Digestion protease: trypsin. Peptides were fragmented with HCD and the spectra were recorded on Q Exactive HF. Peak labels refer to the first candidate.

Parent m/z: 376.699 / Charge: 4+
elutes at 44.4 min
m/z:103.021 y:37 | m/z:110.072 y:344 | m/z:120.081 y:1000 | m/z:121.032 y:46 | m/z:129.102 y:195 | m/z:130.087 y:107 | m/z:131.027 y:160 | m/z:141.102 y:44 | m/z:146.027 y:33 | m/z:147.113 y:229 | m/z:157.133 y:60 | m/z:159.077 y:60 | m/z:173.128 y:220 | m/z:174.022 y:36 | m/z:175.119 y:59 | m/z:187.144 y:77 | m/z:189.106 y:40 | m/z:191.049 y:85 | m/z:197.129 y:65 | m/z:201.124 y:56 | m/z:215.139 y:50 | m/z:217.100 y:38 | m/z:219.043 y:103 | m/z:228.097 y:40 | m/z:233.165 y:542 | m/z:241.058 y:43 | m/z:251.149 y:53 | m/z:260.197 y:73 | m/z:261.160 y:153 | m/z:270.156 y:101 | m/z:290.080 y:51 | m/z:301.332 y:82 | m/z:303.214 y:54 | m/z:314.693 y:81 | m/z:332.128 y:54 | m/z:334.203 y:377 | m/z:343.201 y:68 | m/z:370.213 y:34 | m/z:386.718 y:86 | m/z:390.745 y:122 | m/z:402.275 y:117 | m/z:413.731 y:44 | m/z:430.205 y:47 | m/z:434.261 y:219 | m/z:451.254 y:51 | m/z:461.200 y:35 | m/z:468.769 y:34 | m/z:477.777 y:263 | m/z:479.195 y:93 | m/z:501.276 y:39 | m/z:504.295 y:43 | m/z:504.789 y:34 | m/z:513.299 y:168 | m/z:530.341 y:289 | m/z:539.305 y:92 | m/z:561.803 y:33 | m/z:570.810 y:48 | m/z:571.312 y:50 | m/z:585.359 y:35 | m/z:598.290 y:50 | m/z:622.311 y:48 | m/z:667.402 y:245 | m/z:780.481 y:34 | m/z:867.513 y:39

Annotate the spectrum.
110.07 immonium H, 120.08 immonium F, 129.10 y1-H2O, 130.09 y1-NH3, 147.11 y1, 159.08 internal AS, 173.13 internal SL-CO, 189.11 internal IC-CO, 191.05 internal CD-CO, 201.12 internal SL, 217.10 internal IC, 219.04 internal CD, 233.17 a2, 251.15 internal LH, 261.16 b2, 290.08 internal CDA, 303.21 y2, 332.13 internal ICD, 334.20 y5^2, 390.75 y6^2, 434.26 y7^2, 468.77 y8-H2O^2, 477.78 y8^2, 479.20 b4, 504.30 y9-H2O^2, 513.30 y9^2, 530.34 y4, 561.80 y10-H2O^2, 570.81 y10^2, 571.31 y10^2 iso1, 622.31 y11^2, 667.40 y5, 780.48 y6, 867.51 y7

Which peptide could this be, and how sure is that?
FICDASSLHQVRK
Confidence in the match: near certain, 99%
Competing matches: nothing close

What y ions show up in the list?
y1, y2, y4, y5, y6, y7, y8, y9, y10 and y11.